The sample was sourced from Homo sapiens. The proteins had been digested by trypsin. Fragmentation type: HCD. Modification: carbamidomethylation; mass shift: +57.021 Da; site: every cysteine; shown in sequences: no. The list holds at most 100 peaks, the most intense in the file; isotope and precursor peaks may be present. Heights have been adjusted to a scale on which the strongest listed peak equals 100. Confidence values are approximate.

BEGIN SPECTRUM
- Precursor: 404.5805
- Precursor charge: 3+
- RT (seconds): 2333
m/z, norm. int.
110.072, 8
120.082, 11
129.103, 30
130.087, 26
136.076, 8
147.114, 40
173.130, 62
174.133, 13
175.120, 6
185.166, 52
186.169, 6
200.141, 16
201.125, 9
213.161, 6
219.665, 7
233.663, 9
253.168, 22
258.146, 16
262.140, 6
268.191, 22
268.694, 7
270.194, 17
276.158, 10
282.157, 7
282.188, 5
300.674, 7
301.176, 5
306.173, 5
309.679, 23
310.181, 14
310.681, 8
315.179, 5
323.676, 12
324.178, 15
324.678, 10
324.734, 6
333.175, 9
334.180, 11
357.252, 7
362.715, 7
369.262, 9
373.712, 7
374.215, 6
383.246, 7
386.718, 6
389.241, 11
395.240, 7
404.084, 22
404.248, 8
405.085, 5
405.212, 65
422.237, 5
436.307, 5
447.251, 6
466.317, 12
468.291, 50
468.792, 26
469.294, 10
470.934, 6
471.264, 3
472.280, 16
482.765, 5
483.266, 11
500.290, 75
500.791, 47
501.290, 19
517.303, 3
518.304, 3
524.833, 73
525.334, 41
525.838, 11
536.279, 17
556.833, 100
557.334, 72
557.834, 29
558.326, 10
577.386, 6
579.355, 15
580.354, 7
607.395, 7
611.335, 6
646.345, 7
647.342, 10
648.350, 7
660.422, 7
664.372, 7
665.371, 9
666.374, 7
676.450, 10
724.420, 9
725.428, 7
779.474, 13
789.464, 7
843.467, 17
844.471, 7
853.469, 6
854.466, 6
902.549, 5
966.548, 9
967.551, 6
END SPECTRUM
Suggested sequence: VIRPPLM(+15.99)LEK
How sure: confident
Runners-up: n/a
PTMs: oxidation on M7
Molecular formula: C55H98N14O14S
Matched intensity: 57%
Backbone bonds with an ion: 9 of 9
Source protein: Pleckstrin homology domain-containing family G member 6 (PLEKHG6, Q3KR16)
Position in protein: 451-460
Order not shown by the fragments: none
Identified fragments:
129.103,y1-18
130.087,y1-17
147.114,y1
185.166,a2
186.169,a2 isotope
213.161,b2
233.663,b4^2+
258.146,y2-18
276.158,y2
282.188,b5^2+
369.262,b3
373.712,y6^2+
374.215,LM(+15.99)L internal
383.246,parent-64^3+
389.241,y3
422.237,y7^2+
466.317,b4
468.291,y8-64^2+
468.792,y8-64^2+ isotope
469.294,y8-64^2+ 2nd isotope
471.264,PLM(+15.99)L internal
472.280,y4-64
500.290,y8^2+
500.791,y8^2+ isotope
501.290,y8^2+ 2nd isotope
524.833,y9-64^2+
525.334,y9-64^2+ isotope
525.838,y9-64^2+ 2nd isotope
536.279,y4
556.833,y9^2+
557.334,y9^2+ isotope
557.834,y9^2+ 2nd isotope
676.450,b6
779.474,y7-64
843.467,y7
844.471,y7 isotope